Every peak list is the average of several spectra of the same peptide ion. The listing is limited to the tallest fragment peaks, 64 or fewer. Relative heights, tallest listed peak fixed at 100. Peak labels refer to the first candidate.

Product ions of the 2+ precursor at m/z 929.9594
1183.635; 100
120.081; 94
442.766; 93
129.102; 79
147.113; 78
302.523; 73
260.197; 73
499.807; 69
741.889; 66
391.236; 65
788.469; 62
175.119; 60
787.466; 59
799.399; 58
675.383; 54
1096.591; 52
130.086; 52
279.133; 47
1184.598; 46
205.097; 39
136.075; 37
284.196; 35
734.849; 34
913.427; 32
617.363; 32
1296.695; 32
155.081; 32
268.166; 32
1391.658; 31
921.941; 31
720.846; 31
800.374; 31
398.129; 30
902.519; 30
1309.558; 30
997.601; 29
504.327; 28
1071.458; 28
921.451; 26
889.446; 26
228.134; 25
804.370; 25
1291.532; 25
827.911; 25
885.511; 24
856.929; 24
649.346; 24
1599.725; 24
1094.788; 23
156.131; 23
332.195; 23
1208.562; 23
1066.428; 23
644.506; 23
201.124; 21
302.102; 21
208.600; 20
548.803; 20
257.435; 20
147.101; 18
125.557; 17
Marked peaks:
y1: 147.11
y2: 260.20
y3: 391.24
y4: 504.33
y6: 675.38
y7: 788.47
y8: 902.52
y10: 1096.59
y10++: 548.80
y11: 1183.64
y12: 1296.70
y14++: 741.89
y15++: 799.40
y16++: 827.91
b2: 205.10
b11: 1071.46
b15++: 734.85
b16: 1599.73
b16++: 800.37
b17++: 856.93
y1-H2O: 129.10
y1-NH3: 130.09
y8-NH3: 885.51
precursor-NH3++: 921.45
int(LS): 201.12
int(NL): 228.13
int(N(+0.98)GE): 302.10
immonium F: 120.08
precursor-NH3++ isotope: 921.94
Call: FGGN(+0.98)GELSGHNLGNLMLK
Confidence: 99%
Also possible: none
Chemical formula: C80H127N23O26S
Bond coverage: 13 of 17
Residues the ladder does not order: F1-G2, G5-E6, G9-H10, G13-N14

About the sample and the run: Organism of origin: Escherichia coli. Fragmentation type: HCD.